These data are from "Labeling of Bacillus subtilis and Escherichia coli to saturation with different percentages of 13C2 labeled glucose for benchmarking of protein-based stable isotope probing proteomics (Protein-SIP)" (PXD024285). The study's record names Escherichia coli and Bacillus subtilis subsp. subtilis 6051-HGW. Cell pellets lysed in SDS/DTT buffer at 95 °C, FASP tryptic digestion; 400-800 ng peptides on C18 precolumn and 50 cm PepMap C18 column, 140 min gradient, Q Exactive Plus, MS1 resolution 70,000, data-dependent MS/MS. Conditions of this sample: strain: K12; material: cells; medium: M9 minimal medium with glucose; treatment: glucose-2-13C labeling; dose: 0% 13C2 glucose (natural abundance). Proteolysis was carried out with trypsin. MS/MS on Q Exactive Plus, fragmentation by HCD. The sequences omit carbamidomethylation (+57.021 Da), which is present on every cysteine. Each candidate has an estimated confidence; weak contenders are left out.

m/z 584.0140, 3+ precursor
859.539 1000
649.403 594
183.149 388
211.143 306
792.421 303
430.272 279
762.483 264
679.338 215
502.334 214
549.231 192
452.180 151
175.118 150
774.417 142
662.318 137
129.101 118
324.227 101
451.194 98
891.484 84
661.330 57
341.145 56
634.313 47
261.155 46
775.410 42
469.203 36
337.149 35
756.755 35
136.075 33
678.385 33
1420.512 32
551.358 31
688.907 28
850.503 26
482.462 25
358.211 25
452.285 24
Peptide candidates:
1. QPQDPLLVPLFTLIR, almost certain
Elemental formula: C83H136N20O21 | Theoretical neutral mass: 1749.0189 Da | Precursor mass error: +0.7 ppm | Share of listed intensity explained: 90% | Bond coverage: 8 of 14 | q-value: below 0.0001 | Organism: Escherichia coli | Observed mass: 1749.020 Da
Fragment assignments:
- 175.118: y1
- 183.149: internal PL-28
- 211.143: internal PL
- 324.227: internal PLL
- 337.149: b3-17
- 341.145: internal PQD
- 358.211: internal PLF
- 430.272: y7(2+)
- 451.194: b4-18
- 452.180: b4-17
- 469.203: b4
- 502.334: y4
- 549.231: b5-17
- 649.403: y5
- 661.330: b6-18
- 662.318: b6-17
- 679.338: b6
- 762.483: y6
- 774.417: b7-18
- 792.421: b7
- 859.539: y7
- 891.484: b8